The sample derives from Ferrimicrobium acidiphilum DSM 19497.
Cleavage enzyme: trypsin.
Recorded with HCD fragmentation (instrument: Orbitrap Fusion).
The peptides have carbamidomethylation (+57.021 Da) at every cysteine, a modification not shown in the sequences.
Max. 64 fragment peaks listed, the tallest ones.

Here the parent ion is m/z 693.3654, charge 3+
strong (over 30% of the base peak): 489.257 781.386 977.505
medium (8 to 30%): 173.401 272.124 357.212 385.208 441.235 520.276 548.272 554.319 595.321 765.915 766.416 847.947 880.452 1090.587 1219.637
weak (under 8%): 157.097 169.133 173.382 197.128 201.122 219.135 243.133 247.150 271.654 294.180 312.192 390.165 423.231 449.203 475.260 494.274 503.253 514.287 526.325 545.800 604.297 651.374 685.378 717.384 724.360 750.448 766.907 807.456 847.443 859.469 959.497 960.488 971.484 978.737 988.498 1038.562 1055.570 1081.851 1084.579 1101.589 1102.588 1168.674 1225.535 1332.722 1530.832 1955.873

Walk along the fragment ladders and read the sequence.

The precursor ion (m/z 693.3654, charge 3+) has a neutral mass of 2077.074 Da.

The y ions, taken from the C-terminus, build up from water plus a proton (19.018):
y? 423.231: +404.213 = an open gap
y? 494.274: +71.043 = A
y? 595.321: +101.047 = T
y? 724.360: +129.039 = E
y? 781.386: +57.026 = G
y? 880.452: +99.066 = V
y? 977.505: +97.053 = P
y? 1090.587: +113.082 = L/I
y? 1219.637: +129.050 = E
y? 1332.722: +113.085 = L/I
y? 1530.832: +198.110 = a gap (could be P + T, in either order)
How far from the last y ion to MH+? 547.25 = an open gap

b series, N-terminal end first, starting from the mass of a proton (1.007):
b? 157.097: +156.090 = a gap (could be R, or G + V, in either order)
b? 272.124: +115.027 = D
b? 385.208: +113.084 = L/I
b? 548.272: +163.064 = Y
b? 859.469: +311.197 = an open gap
b? 988.498: +129.029 = E
b? 1101.589: +113.091 = L/I

That gives (156.090 Da)DLY(198.110 Da)LELPVGETA(404.213 Da); these steps do not settle the rest. I and L are not distinguished.

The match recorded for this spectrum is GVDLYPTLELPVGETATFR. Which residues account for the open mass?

GV accounts for the 156.090 gap (calc. 156.090).
PT accounts for the 198.110 gap (calc. 198.100).
TFR accounts for the 404.213 gap (calc. 404.217).
Calculated mass 2077.073 Da; observed 2077.074 Da.

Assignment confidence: high
Peak labels: 423.231 is y3 | 494.274 is y4 | 595.321 is y5 | 724.360 is y6 | 781.386 is y7 | 880.452 is y8 | 977.505 is y9 | 489.257 is y9^2 | 1090.587 is y10 | 545.800 is y10^2 | 1219.637 is y11 | 1332.722 is y12 | 717.384 is y13^2 | 1530.832 is y14 | 765.915 is y14^2 | 847.443 is y15^2 | 157.097 is b2 | 272.124 is b3 | 385.208 is b4 | 548.272 is b5 | 859.469 is b8 | 988.498 is b9 | 1101.589 is b10 | 959.497 is y9-H2O | 960.488 is y9-NH3 | 357.212 is a4 | 520.276 is a5 | 169.133 is int. PV-CO | 197.128 is int. PV | 243.133 is int. LE | 294.180 is int. PTL-H2O | 312.192 is int. PTL | 441.235 is int. PTLE | 554.319 is int. PTLEL | 651.374 is int. PTLELP | 766.416 is y14^2 M+1 | 1102.588 is b10 M+1